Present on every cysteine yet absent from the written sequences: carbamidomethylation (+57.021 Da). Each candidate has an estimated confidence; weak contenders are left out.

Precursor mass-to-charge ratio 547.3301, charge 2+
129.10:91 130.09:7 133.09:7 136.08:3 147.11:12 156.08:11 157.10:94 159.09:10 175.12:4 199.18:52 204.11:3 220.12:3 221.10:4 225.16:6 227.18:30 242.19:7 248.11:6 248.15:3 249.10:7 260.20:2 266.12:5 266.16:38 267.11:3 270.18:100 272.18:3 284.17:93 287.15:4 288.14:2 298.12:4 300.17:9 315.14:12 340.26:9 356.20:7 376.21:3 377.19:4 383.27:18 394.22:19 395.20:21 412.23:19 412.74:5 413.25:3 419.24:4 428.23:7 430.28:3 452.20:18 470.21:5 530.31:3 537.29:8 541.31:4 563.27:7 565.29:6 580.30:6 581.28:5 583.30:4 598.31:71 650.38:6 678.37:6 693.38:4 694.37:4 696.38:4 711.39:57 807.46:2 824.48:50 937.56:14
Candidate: (carb)-LLLIWQHK, 99%
Precursor mass error: +1.1 ppm | Backbone bonds with an ion: 7 of 7 | Source protein: E3 ubiquitin-protein ligase UBR4 (UBR4, Q5T4S7) | Neutral mass: 1092.646 Da | Order not shown by the fragments: none
Ions assigned: y1 = 147.11 | y2 = 284.17 | y3 = 412.23 | y4 = 598.31 | y5 = 711.39 | y5^2 = 356.20 | y6 = 824.48 | y6^2 = 412.74 | y7 = 937.56 | b1 = 157.10 | b2 = 270.18 | b3 = 383.27 | y1-NH3 = 130.09 | y2-H2O = 266.16 | y3-H2O = 394.22 | y3-NH3 = 395.20 | y4-H2O = 580.30 | y4-NH3 = 581.28 | y5-NH3 = 694.37 | a1 = 129.10 | a2 = 242.19 | LL-CO internal = 199.18 | LL internal = 227.18 | QH internal = 266.12 | IW-CO internal = 272.18 | WQ-CO internal = 287.15 | IW internal = 300.17 | WQ internal = 315.14 | LLI internal = 340.26 | LIW internal = 413.25 | IWQ internal = 428.23 | WQH internal = 452.20 | LIWQ internal = 541.31 | IWQH internal = 565.29 | immonium W = 159.09

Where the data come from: Sample from Homo sapiens. Conditions of this sample: clinical group: histologically normal; time: adult; material: CD4+ T cells; extract: basic reversed-phase peptide fractionation; method: basic reversed-phase fractionation, LTQ Orbitrap Elite; fraction: 04. The sample was digested using trypsin. Tandem mass spectra were obtained by HCD.